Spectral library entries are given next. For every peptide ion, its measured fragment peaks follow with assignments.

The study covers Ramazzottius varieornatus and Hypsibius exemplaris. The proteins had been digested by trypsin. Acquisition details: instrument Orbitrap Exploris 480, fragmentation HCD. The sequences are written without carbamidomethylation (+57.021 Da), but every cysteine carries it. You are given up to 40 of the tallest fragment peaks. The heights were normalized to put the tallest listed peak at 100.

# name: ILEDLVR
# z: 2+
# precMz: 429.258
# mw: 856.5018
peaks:
143.096 / 6
175.119 / 14 [y1]
184.134 / 12
188.838 / 5
199.181 / 58 [a2]
227.176 / 15 [b2]
358.160 / 8 [int(LED)]
387.272 / 16 [y3]
502.301 / 21 [y4]
613.335 / 8 [y5-H2O]
630.393 / 9
631.341 / 100 [y5]
679.813 / 7
744.428 / 50 [y6]
ID confidence: 95%